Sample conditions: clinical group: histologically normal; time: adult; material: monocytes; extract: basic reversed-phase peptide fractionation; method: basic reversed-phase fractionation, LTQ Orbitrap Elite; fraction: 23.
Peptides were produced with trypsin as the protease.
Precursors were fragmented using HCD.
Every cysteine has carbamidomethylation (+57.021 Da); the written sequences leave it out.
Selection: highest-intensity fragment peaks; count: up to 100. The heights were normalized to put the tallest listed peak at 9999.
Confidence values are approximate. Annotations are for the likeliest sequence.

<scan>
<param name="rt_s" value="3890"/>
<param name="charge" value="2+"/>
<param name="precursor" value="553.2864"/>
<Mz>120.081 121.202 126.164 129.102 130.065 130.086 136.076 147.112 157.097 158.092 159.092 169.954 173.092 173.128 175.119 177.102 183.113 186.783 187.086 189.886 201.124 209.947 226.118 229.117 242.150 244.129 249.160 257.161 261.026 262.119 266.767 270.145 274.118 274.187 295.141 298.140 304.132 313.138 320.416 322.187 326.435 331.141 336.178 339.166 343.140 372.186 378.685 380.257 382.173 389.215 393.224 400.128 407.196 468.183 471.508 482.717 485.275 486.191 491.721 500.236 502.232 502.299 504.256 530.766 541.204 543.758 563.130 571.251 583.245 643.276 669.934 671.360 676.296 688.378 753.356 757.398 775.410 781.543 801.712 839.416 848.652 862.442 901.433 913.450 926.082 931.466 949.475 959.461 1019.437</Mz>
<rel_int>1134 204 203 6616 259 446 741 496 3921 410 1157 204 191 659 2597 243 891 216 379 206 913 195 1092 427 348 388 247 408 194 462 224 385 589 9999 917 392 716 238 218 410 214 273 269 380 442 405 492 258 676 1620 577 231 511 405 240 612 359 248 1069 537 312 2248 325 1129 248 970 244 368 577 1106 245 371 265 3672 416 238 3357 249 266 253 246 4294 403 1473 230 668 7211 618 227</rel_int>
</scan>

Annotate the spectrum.
175.12  y1
274.19  y2
389.22  y3
502.30  y4
688.38  y5
775.41  y6
862.44  y7
949.48  y8
157.10  b1
244.13  b2
158.09  y1-NH3
257.16  y2-NH3
372.19  y3-NH3
485.28  y4-NH3
336.18  y5-NH3^2+
757.40  y6-H2O
226.12  b2-H2O
913.45  b8-H2O
129.10  a1
201.12  internal LD-CO
229.12  internal LD
274.12  internal SW
502.23  internal SWLD
159.09  imm. W

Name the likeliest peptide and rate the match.
[Carbamyl]-LSSSWLDVR 99%

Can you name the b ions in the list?
b1 and b2.

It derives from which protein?
Interleukin-1 receptor-associated kinase 3 (IRAK3, Q9Y616), residues 48 to 56.